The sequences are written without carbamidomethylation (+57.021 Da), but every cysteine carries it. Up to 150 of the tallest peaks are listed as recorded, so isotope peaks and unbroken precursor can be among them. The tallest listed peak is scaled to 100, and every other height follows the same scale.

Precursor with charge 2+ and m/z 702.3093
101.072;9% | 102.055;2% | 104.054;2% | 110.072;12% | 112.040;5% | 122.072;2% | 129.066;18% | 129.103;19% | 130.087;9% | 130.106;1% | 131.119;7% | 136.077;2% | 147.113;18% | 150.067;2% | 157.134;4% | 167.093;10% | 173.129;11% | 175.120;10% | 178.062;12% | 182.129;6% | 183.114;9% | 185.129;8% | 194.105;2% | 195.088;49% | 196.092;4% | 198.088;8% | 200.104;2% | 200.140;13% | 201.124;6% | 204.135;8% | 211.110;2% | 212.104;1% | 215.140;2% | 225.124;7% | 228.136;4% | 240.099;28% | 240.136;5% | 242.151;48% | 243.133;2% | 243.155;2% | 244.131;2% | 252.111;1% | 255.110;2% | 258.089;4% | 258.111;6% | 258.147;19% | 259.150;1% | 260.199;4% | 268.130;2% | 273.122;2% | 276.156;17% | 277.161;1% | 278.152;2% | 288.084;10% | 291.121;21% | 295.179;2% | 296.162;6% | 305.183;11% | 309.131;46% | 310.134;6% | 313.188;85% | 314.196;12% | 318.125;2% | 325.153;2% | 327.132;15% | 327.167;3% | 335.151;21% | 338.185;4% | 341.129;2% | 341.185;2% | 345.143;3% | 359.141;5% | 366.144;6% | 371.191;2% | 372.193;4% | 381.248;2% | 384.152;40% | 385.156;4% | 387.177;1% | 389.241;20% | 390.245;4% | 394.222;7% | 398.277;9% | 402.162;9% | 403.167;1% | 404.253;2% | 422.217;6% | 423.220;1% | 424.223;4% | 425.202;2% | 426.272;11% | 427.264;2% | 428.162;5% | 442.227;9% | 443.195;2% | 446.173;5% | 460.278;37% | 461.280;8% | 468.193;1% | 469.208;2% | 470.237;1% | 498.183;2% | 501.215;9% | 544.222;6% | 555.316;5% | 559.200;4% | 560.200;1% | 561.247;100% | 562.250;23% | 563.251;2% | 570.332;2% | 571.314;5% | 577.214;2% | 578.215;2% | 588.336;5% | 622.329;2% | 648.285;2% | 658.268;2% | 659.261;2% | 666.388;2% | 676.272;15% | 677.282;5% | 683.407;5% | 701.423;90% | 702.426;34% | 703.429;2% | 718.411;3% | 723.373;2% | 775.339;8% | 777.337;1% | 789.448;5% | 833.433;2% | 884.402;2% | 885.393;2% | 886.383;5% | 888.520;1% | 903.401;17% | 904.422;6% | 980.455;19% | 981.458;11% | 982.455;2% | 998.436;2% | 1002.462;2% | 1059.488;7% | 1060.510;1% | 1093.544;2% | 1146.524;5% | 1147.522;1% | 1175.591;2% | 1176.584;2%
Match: (+42.01)-SQSGVQVDPECR
Estimated confidence: strong
Modified residues: acetylation on the N-terminus; Elemental formula: C55H90N18O23S; Calculated mass: 1402.6147 Da; Precursor error: -7.6 ppm; Intensity explained: 26%; Protein match: Cofilin (NCU01587, V5IPJ8); Location: 2-13; Taxon: Neurospora crassa; Observed mass: 1402.604 Da; Order taken from the database: S1-Q2, P9-E10
Assigned peaks:
  101.072 Imm-Q
  102.055 a1
  175.120 y1
  240.099 b2-H2O
  244.131 internal SGV
  255.110 internal QSG-H2O
  258.111 b2
  273.122 internal QSG
  318.125 y2-NH3
  327.132 b3-H2O
  335.151 y2
  345.143 b3
  384.152 b4-H2O
  385.156 b4-H2O isotope
  402.162 b4
  403.167 b4 isotope
  443.195 y7-H2O(2+)
  544.222 y4-NH3
  561.247 y4
  562.250 y4 isotope
  563.251 y4 2nd isotope
  658.268 y5-H2O
  676.272 y5
  775.339 y6
  885.393 y7-H2O
  886.383 y7-NH3
  903.401 y7
  1002.462 y8
  1059.488 y9
  1146.524 y10
  1147.522 y10 isotope

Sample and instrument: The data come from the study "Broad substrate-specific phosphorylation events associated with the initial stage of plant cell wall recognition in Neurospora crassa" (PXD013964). The sample under study is from Neurospora crassa. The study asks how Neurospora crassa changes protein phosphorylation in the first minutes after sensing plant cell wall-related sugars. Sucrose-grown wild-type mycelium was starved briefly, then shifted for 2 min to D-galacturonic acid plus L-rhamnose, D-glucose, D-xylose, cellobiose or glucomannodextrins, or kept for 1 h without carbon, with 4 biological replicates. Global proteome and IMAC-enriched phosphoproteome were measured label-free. Recorded for this sample: strain: FGSC 2489; genotype: wild type; medium: Vogel's salts, pre-grown on 2% sucrose; treatment: D-xylose; dose: 2 mM; time: 2 minute. Proteolytic enzyme: trypsin. The instrument used was Q Exactive.